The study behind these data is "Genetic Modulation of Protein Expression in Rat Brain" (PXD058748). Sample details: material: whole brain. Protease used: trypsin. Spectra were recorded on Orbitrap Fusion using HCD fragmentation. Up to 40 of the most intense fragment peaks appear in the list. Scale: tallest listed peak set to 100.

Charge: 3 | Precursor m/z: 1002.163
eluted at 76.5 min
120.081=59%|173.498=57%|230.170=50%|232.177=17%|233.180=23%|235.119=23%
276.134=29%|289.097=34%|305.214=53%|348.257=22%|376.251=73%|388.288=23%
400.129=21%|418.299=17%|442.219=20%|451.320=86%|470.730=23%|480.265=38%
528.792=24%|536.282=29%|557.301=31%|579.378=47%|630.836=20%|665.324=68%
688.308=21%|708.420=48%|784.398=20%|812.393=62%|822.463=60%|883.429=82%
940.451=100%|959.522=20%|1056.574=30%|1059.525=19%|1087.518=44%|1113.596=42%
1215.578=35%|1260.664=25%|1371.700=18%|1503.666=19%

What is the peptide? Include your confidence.
[+304.2071]-AC[+57.0215]EFAGFQC[+57.0215]QIQFGPHNEQK[+304.2071]
Confidence: 99%

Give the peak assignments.
120.08	F immonium
235.12	int PH
276.13	int FQ
289.10	int QC[+57.0215]
305.21	cleaved tag
348.26	a1+
376.25	b1+
451.32	y1+
480.27	y5++
528.79	y6++
536.28	b2+
557.30	y7++
579.38	y2+
630.84	y8++
665.32	b3+
708.42	y3+
784.40	a4+
812.39	b4+
822.46	y4+
883.43	b5+
940.45	b6+
959.52	y5+
1056.57	y6+
1059.53	a7+
1087.52	b7+
1113.60	y7+
1215.58	b8+
1260.66	y8+
1371.70	y9-NH3+
1503.67	b10+

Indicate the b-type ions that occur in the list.
b1, b2, b3, b4, b5, b6, b7, b8 and b10.

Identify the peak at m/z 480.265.
m/z 480.265 = y5++; the last 5 residues (HNEQK), charge 2+.